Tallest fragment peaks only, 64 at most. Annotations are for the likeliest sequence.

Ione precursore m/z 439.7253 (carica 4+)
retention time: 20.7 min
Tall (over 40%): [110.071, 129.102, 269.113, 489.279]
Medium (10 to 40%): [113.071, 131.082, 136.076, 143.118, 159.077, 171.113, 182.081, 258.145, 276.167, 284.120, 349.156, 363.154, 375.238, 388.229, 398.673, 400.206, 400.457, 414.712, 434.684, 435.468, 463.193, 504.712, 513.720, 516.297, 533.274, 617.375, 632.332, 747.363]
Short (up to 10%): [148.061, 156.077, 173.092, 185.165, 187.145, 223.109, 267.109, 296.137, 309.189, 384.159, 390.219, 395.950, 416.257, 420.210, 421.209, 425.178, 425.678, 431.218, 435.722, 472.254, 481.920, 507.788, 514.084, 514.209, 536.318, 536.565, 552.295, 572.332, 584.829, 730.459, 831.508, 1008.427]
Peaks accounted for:
276.167  y2 +RT
375.238  y3 +V
489.279  y4 +N
617.375  y5 +K
309.189  y5++
730.459  y6 +I
831.508  y7 +T
416.257  y7++
516.297  y9++ +AE
584.829  y10++ +H
390.219  y10+++
533.274  y13+++ +HEY
400.206  y13++++
159.077  b2 +GT
296.137  b3 +H
425.178  b4 +E
363.154  b6++ +YH
398.673  b7++ +A
463.193  b8++ +E
513.720  b9++ +T
472.254  y4-NH3
507.788  y9-NH3++
1008.427  b9-H2O
504.712  b9-H2O++
131.082  a2
435.468  precursor-NH3++++
267.109  int HE
110.071  imm. H
136.076  imm. Y
400.457  y13++++ isotope
435.722  precursor-NH3++++ isotope
Candidate sequences:
  GTHEYHAETIKNVRT, probability 0.99
Formula: C75H118N24O25
Calculated monoisotopic mass: 1754.8700 Da
Backbone bonds with an ion: 12 of 14
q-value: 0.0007
From protein: Pyruvate kinase PKM (PKM, P14618)

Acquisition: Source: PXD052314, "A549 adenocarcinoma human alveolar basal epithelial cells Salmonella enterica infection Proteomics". Organisms in this study: Escherichia coli and Homo sapiens. The study asks whether proteasome-derived peptides act as antimicrobial defense peptides and how proteasome composition changes during bacterial infection. A549 lung epithelial cells were infected with Salmonella enterica for 1 or 4 hours in triplicate and analysed by whole-cell shotgun proteomics, peptidomics of proteasome-derived peptides (MAPP) and proteasome pull-down proteomics. The sample: strain: A549; material: cells. Digestion: none; peptides measured without protease treatment. Instrument: Orbitrap Exploris 480; fragmentation: HCD.